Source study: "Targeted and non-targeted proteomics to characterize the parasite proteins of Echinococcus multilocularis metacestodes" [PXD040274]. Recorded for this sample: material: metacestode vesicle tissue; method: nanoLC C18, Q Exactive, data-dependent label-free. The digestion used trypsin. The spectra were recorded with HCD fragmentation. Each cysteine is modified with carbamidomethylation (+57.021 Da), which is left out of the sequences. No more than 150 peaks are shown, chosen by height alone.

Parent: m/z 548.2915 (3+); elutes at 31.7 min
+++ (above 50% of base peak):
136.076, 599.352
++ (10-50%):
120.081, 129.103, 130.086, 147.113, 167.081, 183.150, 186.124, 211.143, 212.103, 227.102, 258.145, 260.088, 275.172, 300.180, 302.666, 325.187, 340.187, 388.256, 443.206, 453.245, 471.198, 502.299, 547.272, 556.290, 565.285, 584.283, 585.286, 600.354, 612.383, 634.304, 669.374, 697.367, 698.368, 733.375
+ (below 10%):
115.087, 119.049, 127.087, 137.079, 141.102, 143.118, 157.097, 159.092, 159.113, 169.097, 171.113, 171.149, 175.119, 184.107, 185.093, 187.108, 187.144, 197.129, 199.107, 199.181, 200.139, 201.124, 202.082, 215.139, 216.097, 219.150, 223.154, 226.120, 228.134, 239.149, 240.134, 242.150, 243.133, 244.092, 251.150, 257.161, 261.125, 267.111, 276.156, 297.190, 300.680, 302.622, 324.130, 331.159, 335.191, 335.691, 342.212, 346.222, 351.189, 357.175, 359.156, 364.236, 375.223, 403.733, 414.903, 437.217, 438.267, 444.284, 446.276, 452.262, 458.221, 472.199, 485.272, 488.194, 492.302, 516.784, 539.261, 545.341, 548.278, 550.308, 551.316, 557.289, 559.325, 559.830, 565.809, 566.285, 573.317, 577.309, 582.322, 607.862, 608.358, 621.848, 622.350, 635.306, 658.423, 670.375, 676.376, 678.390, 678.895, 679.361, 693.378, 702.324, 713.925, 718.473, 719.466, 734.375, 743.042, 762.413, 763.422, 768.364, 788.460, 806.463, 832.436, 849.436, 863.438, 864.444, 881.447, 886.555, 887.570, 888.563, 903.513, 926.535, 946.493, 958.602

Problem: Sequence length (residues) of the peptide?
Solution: It has 14 residues.

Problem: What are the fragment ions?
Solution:
y1 +K: 147.11
y2 +Q: 275.17
y3 +I: 388.26
y4 +N: 502.30
y5 +P: 599.35
y5++: 300.18
y6 +Y: 762.41
y8 +PS: 946.49
b4: 471.20
b5 +L: 584.28
b6 +I: 697.37
b8 +PS: 881.45
y1-H2O: 129.10
y1-NH3: 130.09
y2-H2O: 257.16
y2-NH3: 258.15
y4-NH3: 485.27
y5-NH3: 582.32
b6-H2O: 679.36
b8-H2O: 863.44
a4: 443.21
a5: 556.29
a6: 669.37
int. PS-CO: 157.10
int. PS-H2O: 167.08
int. IP-CO: 183.15
int. PN-CO: 184.11
int. PS: 185.09
int. NI-CO: 200.14
int. IP: 211.14
int. PN: 212.10
int. HL-CO: 223.15
int. NI: 228.13
int. IQ: 242.15
int. HL: 251.15
int. YP: 261.13
int. EH: 267.11
int. GEH: 324.13
int. PNI: 325.19
int. HLI: 364.24
int. GEHL: 437.22
int. PNIQ: 453.25
F immonium: 120.08
Y immonium: 136.08
Y immonium isotope: 137.08
y5++ isotope: 300.68
b4 isotope: 472.20
a5 isotope: 557.29
b5 isotope: 585.29
y5 isotope: 600.35
a6 isotope: 670.38
b6 isotope: 698.37
y6 isotope: 763.42
b8-H2O isotope: 864.44

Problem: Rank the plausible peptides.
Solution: FGEHLIPSYPNIQK, probability 99%
Looks chimeric with: GHRVDKIPELPLVVSGDVEK/4 at m/z 547.56, with y2 276.16, b3 351.19, y3 375.22, y5 547.27, b5 565.29, y6 634.30, b6 693.38, y7 733.38, b7 806.46, y8 832.44, b8 903.51